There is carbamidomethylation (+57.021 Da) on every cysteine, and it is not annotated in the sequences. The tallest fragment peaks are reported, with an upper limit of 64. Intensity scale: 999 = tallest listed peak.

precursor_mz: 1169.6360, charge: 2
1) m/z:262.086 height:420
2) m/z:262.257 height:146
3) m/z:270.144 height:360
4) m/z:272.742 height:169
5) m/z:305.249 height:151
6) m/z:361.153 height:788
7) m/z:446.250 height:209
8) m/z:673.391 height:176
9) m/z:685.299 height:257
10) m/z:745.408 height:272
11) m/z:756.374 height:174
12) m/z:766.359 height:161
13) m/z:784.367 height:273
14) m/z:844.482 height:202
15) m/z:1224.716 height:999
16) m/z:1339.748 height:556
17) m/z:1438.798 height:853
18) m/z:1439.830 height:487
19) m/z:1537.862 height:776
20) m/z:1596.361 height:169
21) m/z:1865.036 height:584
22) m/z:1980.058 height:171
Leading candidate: TCVIGNGVVVDPAVLVGEIDALK 90%
Precursor error: -1.7 ppm
Backbone bonds with an ion: 9 of 22
Taxon: Myxococcus xanthus
Measured neutral mass: 2337.257 Da
Stretches of unproven order: T1-C2, G5-V8, P12-L15, G17-K23
Assignments: y7 at 745.408, y8 at 844.482, y12 at 1224.716, y13 at 1339.748, y14 at 1438.798, y15 at 1537.862, y19 at 1865.036, b2 at 262.086, b3 at 361.153, b7-NH3 at 685.299, b8-NH3 at 784.367

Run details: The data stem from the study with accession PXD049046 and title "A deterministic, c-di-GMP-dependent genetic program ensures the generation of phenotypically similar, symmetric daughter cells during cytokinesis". The specimen is from Myxococcus xanthus. Experimental condition: material: cells; treatment: biotin 100 µM and cephalexin 35 µg/ml; time: 4 h; medium: 1% CTT liquid medium; extract: streptavidin enrichment of biotinylated proteins, on-bead tryptic digest. Proteins were digested with trypsin. Instrument and fragmentation method: Orbitrap Exploris 480, HCD.